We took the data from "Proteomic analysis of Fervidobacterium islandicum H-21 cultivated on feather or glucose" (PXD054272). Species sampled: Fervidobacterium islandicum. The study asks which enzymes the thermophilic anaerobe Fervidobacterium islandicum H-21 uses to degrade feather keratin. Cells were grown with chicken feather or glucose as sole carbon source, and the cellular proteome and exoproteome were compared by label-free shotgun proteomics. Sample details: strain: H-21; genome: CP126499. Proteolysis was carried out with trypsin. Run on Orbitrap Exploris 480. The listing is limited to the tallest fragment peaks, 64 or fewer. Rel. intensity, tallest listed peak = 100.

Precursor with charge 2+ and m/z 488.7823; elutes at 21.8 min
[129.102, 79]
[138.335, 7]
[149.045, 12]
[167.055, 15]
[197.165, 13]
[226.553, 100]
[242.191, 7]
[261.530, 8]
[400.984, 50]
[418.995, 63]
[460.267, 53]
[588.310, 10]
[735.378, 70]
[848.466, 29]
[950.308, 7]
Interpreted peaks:
y5: 588.310
y6 +F: 735.378
y7 +I: 848.466
b2 +KI: 242.191
Candidate: KIFAENVR
Reliability: 90%
Mods: none | Precursor mass error: -0.1 ppm | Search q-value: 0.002 | Taxon: Fervidobacterium islandicum | Observed mass: 975.550 Da | Peptide ends: one end was not made by the enzyme | Order taken from the database: A4-R8